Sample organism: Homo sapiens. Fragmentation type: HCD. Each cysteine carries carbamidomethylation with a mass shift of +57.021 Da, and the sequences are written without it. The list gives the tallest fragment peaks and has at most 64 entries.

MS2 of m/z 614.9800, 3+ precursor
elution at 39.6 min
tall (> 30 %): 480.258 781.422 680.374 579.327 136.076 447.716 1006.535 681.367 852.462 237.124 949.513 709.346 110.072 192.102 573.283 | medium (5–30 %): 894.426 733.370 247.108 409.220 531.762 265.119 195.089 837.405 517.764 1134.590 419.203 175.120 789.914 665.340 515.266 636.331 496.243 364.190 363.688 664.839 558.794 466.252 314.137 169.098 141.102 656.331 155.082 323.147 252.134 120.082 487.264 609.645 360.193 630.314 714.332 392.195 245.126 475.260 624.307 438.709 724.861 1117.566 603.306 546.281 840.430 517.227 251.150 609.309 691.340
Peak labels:
175.12: y1
409.22: y3
480.26: y4
579.33: y5
680.37: y6
781.42: y7
852.46: y8
949.51: y9
475.26: y9++
1006.54: y10
1134.59: y11
636.33: y12++
664.84: y13++
733.37: y14++
789.91: y15++
840.43: y16++
265.12: b2
515.27: b4
709.35: b6
837.41: b7
419.20: b7++
894.43: b8
447.72: b8++
496.24: b9++
531.76: b10++
245.13: y2-NH3
392.20: y3-NH3
466.25: y9-H2O++
1117.57: y11-NH3
558.79: y11-H2O++
656.33: y13-NH3++
724.86: y14-NH3++
247.11: b2-H2O
360.19: b3-H2O
691.34: b6-H2O
438.71: b8-H2O++
573.28: b11-H2O++
237.12: a2
609.31: p-NH3+++
141.10: internal PA-CO
155.08: internal GP
169.10: internal PA
195.09: internal HG
251.15: internal LH
323.15: internal GHQ
110.07: imm. H
120.08: imm. F
136.08: imm. Y
609.65: p-NH3+++ 13C
665.34: y13++ 13C
Sequence: YTLHGHQGPATTVAFSR
Conf.: near certain, 99%
Modified residues: none | Theoretical neutral mass: 1841.9173 Da | Cleavages seen: 15 of 16 | Organism: Homo sapiens | Measured neutral mass: 1841.918 Da | Order taken from the database: F15-S16